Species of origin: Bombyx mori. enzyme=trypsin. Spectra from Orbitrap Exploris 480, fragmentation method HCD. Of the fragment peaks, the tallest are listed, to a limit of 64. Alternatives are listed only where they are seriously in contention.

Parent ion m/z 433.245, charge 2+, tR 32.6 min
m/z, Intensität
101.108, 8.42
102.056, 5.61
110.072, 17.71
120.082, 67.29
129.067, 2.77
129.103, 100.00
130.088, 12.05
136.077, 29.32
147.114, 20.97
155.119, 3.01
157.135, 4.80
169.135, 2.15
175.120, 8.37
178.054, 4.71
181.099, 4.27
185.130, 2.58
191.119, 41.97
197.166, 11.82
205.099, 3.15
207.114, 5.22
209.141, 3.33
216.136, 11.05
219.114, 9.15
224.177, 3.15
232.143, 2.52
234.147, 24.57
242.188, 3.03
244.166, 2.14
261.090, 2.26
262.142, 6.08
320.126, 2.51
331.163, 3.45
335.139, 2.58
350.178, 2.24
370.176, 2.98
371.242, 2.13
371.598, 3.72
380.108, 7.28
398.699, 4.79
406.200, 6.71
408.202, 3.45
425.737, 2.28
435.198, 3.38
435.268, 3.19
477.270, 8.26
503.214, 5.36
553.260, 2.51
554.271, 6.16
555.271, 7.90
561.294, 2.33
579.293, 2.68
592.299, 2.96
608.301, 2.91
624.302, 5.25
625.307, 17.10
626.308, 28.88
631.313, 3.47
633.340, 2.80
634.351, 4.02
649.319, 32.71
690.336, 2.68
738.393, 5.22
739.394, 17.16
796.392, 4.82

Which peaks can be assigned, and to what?
y1+ +K 147.11 | y2+ +S 234.15 | y4+ +GD 406.20 | y5+ +F 553.26 | y6+ +A 624.30 | b2+ +KI 242.19 | y1-H2O+ 129.10 | y1-NH3+ 130.09 | y2-H2O+ 216.14 | y3-H2O+ 331.16 | b2-H2O+ 224.18 | a1+ 101.11 | int(FGD) 320.13 | Imm-F 120.08

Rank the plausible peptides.
KIAFGDSK
Assignment confidence: firm, 98%

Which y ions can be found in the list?
y1, y2, y4, y5 and y6.

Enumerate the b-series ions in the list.
b2.

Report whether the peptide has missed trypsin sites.
The sequence shows 1: after K1.

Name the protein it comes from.
Low molecular mass lipoprotein PBMHP-6 (P09334), residues 130 to 137 (not unique: other genes encoding it, 1).